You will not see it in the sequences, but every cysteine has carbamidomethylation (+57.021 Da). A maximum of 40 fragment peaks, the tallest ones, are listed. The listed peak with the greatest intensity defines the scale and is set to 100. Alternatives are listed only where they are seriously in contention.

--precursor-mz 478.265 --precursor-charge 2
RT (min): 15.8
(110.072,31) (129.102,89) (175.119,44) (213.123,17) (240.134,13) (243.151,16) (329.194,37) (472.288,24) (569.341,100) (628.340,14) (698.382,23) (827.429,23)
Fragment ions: 175.12 y1 | 240.13 b2-H2O | 472.29 y4 | 569.34 y5 | 698.38 y6 | 827.43 y7
Sequence: KEEPPSLR (99%)
Explained intensity: 53%
Backbone bonds with an ion: 5 of 7
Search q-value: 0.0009
Species: Mus musculus
Precursor neutral mass: 954.515 Da
Order taken from the database: P5-L7

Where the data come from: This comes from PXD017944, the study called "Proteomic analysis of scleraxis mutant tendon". The biological material was derived from Mus musculus. Conditions of this sample: material: plantaris tendon; genotype: wild type; treatment: mechanical overload; time: 7 days overload; extract: 4 M guanidine-HCl soluble fraction. The digest was prepared with trypsin. Note that the instrument was Q Exactive.